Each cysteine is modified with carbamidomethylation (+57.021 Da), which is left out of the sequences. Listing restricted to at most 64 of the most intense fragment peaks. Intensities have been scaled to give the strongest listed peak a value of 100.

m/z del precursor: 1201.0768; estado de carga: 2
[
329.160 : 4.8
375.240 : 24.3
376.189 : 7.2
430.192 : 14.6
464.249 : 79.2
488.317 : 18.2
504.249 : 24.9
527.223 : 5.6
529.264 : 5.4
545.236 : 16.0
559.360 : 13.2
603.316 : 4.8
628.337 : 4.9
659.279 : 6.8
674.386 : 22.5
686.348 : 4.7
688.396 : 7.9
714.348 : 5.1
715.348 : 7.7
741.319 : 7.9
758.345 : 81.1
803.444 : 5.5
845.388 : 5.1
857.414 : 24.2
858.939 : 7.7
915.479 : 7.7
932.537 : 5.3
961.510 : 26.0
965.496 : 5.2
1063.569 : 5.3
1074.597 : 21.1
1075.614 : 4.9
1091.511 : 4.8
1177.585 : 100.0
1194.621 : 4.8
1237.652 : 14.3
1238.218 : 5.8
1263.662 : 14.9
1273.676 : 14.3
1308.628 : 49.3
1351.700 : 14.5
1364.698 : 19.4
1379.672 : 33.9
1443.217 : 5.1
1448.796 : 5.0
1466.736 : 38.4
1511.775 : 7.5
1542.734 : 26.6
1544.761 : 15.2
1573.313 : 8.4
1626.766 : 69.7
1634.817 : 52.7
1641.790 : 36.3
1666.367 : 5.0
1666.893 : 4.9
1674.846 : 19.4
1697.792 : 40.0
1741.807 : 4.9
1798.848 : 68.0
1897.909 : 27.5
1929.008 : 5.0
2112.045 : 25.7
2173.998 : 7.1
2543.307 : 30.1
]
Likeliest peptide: VQFEVTACDNYLCLEALSLR
ID confidence: 0.99
Calculated mass: 2400.1454 Da
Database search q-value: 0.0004
Protein match: Uncharacterized protein (NEMVEDRAFT_v1g243058, A7S5T2)
Location: 76-95
Peak identities:
| m/z | ion |
|---|---|
| 375.240 | y3 |
| 376.189 | internal-FEV |
| 488.317 | y4 |
| 504.249 | b4 |
| 559.360 | y5 |
| 603.316 | b5 |
| 686.348 | b6-18 |
| 688.396 | y6 |
| 961.510 | y8 |
| 1074.597 | y9 |
| 1237.652 | y10 |
| 1351.700 | y11 |
| 1466.736 | y12 |
| 1626.766 | y13 |
| 1697.792 | y14 |
| 1798.848 | y15 |
| 1897.909 | y16 |
| 2173.998 | y18 |

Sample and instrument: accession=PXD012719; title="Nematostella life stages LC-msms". The biological material was derived from Nematostella vectensis. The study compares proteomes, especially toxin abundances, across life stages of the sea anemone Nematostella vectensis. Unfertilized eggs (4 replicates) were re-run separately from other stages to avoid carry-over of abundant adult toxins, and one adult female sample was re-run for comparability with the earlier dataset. Proteins were cut into peptides with trypsin. Source instrument: Q Exactive. Fragment m/z values are singly charged equivalents where a charge could be assigned, and as recorded otherwise.